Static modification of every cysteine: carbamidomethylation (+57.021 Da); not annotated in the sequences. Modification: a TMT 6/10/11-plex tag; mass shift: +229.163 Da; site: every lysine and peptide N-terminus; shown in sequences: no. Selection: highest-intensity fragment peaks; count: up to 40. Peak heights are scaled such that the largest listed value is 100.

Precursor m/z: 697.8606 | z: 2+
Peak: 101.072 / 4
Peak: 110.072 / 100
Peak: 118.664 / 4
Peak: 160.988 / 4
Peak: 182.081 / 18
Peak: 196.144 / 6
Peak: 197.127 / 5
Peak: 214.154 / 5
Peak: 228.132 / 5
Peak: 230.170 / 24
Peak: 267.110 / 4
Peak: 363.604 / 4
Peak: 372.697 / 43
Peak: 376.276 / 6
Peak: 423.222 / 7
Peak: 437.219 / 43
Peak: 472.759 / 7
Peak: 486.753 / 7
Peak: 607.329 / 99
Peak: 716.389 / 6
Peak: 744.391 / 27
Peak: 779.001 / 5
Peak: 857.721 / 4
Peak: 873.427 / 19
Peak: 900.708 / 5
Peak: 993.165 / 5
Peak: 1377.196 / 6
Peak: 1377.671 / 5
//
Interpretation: FTEHEVQIY
Probability: 95%
Modified residues: only the fixed ones | Theoretical neutral mass: 1393.7081 Da | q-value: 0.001 | Observed mass: 1393.707 Da | Peptide ends: one end was not made by the enzyme | Residues the ladder does not order: F1-E3, Q7-I8
Fragment ions:
110.072 → imm(H)
607.329 → b3
372.697 → b4(2+)
437.219 → b5(2+)
744.391 → b4
230.170 → cleaved tag
873.427 → b5
182.081 → y1
423.222 → y3
486.753 → b6(2+)
716.389 → a4
228.132 → internal-VQ
101.072 → imm(Q)
267.110 → internal-EH

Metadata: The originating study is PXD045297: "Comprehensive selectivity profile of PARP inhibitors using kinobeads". The sample originates from Homo sapiens. Sample details: material: lysate mix of HEK293, K-562, HepG2 cells and placenta; method: kinobeads pull-down, TMT labelled. Protease used: trypsin.